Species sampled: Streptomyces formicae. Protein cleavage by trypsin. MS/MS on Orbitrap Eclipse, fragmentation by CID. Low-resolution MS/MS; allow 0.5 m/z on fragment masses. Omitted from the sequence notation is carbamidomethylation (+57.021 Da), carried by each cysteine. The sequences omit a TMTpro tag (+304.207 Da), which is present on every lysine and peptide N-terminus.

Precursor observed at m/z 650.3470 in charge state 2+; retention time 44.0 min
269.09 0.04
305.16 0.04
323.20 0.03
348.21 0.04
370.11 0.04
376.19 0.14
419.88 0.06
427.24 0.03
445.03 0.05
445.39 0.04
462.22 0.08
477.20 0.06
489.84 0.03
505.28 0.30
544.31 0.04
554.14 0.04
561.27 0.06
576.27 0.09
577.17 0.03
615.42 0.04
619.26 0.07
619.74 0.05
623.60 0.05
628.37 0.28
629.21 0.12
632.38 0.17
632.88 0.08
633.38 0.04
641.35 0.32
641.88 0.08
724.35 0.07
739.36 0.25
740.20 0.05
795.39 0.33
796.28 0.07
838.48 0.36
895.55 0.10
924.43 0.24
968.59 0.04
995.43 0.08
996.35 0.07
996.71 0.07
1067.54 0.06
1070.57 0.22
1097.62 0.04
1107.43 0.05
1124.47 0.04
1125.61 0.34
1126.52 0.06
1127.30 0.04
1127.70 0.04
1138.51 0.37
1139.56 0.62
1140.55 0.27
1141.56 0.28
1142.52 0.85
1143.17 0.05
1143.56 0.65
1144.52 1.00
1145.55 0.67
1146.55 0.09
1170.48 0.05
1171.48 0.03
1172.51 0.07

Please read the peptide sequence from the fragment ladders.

The 2+ precursor ion, m/z 650.3470, has neutral mass 1298.679 Da.

For the y series, read from the C-terminus and start from water plus a proton (19.018):
y? 462.22: +443.20 = a gap of unknown composition
y? 561.27: +99.05 = V
y? 724.35: +163.08 = Y
y? 795.39: +71.04 = A
y? 924.43: +129.04 = E
MH+ exceeds the last y ion by 375.26, corresponding to A with the terminal +304.21

With a proton (1.007) as the starting point, the b ladder from the N-terminus reads:
b1 376.19: +375.18 = A with the terminal +304.21
b2 505.28: +129.09 = E
b3 576.27: +70.99 = A
b4 739.36: +163.09 = Y
b5 838.48: +99.12 = V
b6 895.55: +57.07 = G
b8 1125.61: +230.06 = a gap (could be D + D, or E + T, or M + V, in either order)
Step from the final b ion to the whole peptide (MH+ - H2O): 156.07 = R

From these steps alone: AEAYVG[gap 230.06]R.

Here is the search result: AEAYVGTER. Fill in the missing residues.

230.06 = TE (calculated 230.090)
The whole peptide comes to 1298.679 Da, against 1298.679 measured.

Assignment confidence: very strong
Fragment annotation: 838.48 b5 | 1125.61 b8 | 795.39 y7 | 641.35 p-H2O++ | 505.28 b2 | 739.36 b4 | 924.43 y8 | 376.19 b1 | 895.55 b6 | 576.27 b3 | 462.22 y4 | 724.35 y6 | 796.28 y7 M+1 | 561.27 y5 | 477.20 a2 | 1126.52 b8 M+1 | 740.20 b4 M+1 | 544.31 y5-NH3 | 348.21 a1 | 577.17 b3 M+1